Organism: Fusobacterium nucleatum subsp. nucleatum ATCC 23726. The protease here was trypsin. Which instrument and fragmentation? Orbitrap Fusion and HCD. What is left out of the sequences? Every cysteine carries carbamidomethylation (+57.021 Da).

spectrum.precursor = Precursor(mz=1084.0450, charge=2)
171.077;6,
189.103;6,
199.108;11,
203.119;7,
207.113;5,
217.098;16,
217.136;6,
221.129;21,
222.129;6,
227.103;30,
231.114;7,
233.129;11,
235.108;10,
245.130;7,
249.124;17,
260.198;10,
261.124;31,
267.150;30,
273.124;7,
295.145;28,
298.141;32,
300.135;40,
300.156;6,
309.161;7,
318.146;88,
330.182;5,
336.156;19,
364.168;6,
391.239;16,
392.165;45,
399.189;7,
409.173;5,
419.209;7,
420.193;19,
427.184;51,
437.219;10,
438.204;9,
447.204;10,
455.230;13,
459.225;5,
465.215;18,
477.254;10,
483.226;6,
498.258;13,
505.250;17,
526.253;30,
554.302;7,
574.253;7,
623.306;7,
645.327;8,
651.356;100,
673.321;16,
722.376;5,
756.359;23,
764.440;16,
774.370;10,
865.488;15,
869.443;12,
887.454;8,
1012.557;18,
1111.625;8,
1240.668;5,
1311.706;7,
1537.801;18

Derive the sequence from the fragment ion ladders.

The neutral mass calculated from the precursor m/z 1084.0450 and charge 2+ is 2166.075 Da.

y-ion series, C-terminus onward, starting at 19.018 (water plus a proton):
y2 260.198: +241.180 = possibly K + L/I
y3 391.239: +131.041 = M
y4 554.302: +163.063 = Y
y5 651.356: +97.054 = P
y6 764.440: +113.084 = L/I
y7 865.488: +101.048 = T
y8 1012.557: +147.069 = F
y9 1111.625: +99.068 = V
y10 1240.668: +129.043 = E
y11 1311.706: +71.038 = A
y13 1537.801: +226.095 = possibly E + P
MH+ exceeds the last y ion by 629.28, corresponding to a gap, left open

Here is the b series, read from the N-terminus and starting from a proton (1.007):
b2 235.108: +234.101 = possibly A + Y, or F + S, or H + P
b3 336.156: +101.048 = T
b4 483.226: +147.070 = F

Joining the ladders at b 483.226 and y 1537.801: 147.06 = F

From these steps alone: {234.101}TFF{226.095}AEVFTLPYM{241.180}. Mass does not tell L from I, so L stands for either.

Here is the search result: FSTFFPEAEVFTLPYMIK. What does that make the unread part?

FS weighs 234.100, for the gap of 234.101.
PE weighs 226.095, for the gap of 226.095.
IK weighs 241.179, for the gap of 241.180.
The whole peptide comes to 2166.075 Da, against 2166.075 measured.

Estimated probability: 99%
What each peak is: 260.198 (y2), 391.239 (y3), 554.302 (y4), 651.356 (y5), 764.440 (y6), 865.488 (y7), 1012.557 (y8), 1111.625 (y9), 1240.668 (y10), 1311.706 (y11), 1537.801 (y13), 235.108 (b2), 336.156 (b3), 483.226 (b4), 217.098 (b2-H2O), 318.146 (b3-H2O), 465.215 (b4-H2O), 207.113 (a2), 455.230 (a4), 298.141 (internal-PEA), 300.156 (internal-AEV), 392.165 (internal-PYM), 427.184 (internal-PEAE), 505.250 (internal-LPYM), 526.253 (internal-PEAEV), 673.321 (internal-PEAEVF)